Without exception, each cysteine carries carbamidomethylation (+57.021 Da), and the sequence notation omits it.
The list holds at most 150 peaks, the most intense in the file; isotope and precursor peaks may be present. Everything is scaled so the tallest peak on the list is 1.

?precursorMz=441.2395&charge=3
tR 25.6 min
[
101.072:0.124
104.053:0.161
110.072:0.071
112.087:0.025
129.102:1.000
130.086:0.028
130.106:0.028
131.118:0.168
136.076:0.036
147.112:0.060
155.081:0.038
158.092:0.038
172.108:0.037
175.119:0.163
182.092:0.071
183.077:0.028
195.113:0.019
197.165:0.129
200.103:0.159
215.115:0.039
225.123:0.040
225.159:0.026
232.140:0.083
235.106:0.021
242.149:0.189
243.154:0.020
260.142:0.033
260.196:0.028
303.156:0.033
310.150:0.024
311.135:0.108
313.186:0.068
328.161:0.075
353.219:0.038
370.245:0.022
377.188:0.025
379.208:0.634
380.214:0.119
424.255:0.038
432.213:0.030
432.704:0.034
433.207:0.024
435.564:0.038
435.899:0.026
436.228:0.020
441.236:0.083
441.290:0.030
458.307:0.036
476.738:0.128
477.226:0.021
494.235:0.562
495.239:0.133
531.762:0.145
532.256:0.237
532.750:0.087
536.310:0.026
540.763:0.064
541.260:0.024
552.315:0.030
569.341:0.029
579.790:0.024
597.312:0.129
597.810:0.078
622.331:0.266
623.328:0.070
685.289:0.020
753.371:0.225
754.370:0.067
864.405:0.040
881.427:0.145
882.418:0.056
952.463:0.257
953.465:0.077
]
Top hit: KLQAQMKDFGR
Assignment confidence: secure
Elemental formula: C57H96N18O16S | Calculated mass: 1320.6972 Da | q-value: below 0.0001 | Protein: Myosin motor domain-containing protein (DPMN_026642, A0A9D4RDQ0) | Species: Dreissena polymorpha | Residues the ladder does not order: none
Annotation: immonium Q at 101.072, immonium M at 104.053, immonium R-NH3 at 112.087, y_1-NH3 at 158.092, int. QA-CO at 172.108, y_1 at 175.119, int. QA at 200.103, y_2-NH3 at 215.115, b_2-NH3 at 225.159, y_2 at 232.140, int. LQ at 242.149, int. LQ M+1 at 243.154, int. MK at 260.142, y_5-NH3^2+ at 303.156, int. LQA at 313.186, int. QAQ at 328.161, b_3-NH3 at 353.219, b_3 at 370.245, y_6^2+ at 377.188, y_3 at 379.208, y_3 M+1 at 380.214, b_4-NH3 at 424.255, y_7-H2O^2+ at 432.213, y_7-NH3^2+ at 432.704, y_7-NH3^2+ M+1 at 433.207, p-NH3^3+ at 435.564, p-NH3^3+ M+1 at 435.899, p^3+ at 441.236, y_8^2+ at 476.738, y_4 at 494.235, y_4 M+1 at 495.239, y_9-H2O^2+ at 531.762, y_9-NH3^2+ at 532.256, y_9^2+ at 540.763, y_9^2+ M+1 at 541.260, b_5-NH3 at 552.315, b_5 at 569.341, y_10^2+ at 597.312, y_10^2+ M+1 at 597.810, y_5 at 622.331, y_6 at 753.371, y_6 M+1 at 754.370, y_7-NH3 at 864.405, y_7 at 881.427, y_8 at 952.463, y_8 M+1 at 953.465

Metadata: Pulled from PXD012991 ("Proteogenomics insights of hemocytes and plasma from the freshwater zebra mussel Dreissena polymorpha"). Source species: Dreissena polymorpha. Digestion protease: trypsin. For these measurements the instrument was Q Exactive.